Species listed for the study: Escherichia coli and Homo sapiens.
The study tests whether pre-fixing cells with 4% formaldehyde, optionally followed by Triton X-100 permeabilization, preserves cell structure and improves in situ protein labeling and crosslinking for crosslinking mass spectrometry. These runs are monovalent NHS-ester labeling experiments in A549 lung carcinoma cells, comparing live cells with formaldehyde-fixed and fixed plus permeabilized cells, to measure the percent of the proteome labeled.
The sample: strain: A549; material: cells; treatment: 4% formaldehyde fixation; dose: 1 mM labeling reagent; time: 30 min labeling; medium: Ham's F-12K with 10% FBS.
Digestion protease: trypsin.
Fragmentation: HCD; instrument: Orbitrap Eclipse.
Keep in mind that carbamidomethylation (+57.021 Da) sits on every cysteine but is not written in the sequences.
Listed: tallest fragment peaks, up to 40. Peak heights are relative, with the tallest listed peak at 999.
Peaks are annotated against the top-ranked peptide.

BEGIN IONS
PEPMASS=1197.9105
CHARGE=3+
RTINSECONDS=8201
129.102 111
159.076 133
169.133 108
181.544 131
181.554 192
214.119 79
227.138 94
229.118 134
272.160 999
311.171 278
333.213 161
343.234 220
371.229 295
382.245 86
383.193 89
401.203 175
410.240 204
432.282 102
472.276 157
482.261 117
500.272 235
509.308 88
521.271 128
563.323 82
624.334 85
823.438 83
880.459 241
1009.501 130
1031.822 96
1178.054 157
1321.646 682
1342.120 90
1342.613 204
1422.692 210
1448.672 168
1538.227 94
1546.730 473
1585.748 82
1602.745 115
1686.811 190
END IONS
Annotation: [(333.213, "y3 +SVK"), (432.282, "y4 +V"), (563.323, "y5 +M"), (823.438, "y7 +PY"), (880.459, "y8 +G"), (1009.501, "y9 +E"), (1321.646, "y12 +PSQ"), (1422.692, "y13 +T"), (1585.748, "y14 +Y"), (1686.811, "y15 +T"), (1342.120, "y25^2"), (1448.672, "y27^2 +NV"), (1546.730, "y29^2 +PV"), (159.076, "b2 +TG"), (272.160, "b3 +L"), (371.229, "b4 +V"), (500.272, "b5 +E"), (129.102, "y1-H2O"), (1538.227, "y29-NH3^2"), (1602.745, "y30-NH3^2"), (482.261, "b5-H2O"), (343.234, "a4"), (472.276, "a5"), (214.119, "int VN"), (229.118, "int VE"), (311.171, "int PVN"), (410.240, "int PVNV"), (509.308, "int PVNVV"), (624.334, "int PVNVVD"), (1342.613, "y25^2 M+1")]
Interpretation: TGLVEPVNVVDN(+0.98)GDGTHTVTYTPSQEGPYMVSVK
Reliability: 0.60
Precursor neutral mass: 3590.710 Da